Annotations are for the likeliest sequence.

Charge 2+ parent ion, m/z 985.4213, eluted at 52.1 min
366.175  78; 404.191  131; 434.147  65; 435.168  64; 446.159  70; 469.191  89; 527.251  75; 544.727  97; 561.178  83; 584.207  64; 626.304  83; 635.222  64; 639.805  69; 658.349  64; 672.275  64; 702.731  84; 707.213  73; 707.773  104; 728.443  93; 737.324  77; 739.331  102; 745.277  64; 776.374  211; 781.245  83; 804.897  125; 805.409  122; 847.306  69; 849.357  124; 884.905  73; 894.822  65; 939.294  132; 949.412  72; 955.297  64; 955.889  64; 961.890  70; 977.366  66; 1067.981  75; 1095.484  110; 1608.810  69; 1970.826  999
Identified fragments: 404.19 y3, 434.15 b3, 635.22 b6, 745.28 b7-H2O, 776.37 y6
Sequences that fit: {"C[+57.0215]LC[+57.0215]SGGQLAC[+57.0215]SPFQC[+57.0215]PK": 0.90}
Chemical formula: C80H128N24O26S4
Mass error: -1.7 ppm
Explained intensity: 12%
Bond coverage: 4 of 16
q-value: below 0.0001
From protein: Zonadhesin-like (LOC116037329, A0A8D0ARM6)
Location: 13-29
Precursor neutral mass: 1968.828 Da
Residues the ladder does not order: C1-C3, S4-G6, Q7-S11, P12-Q14, C15-K17

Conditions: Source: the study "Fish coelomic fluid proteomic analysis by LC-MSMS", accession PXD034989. Digestion was done with trypsin. Data acquired on timsTOF Pro.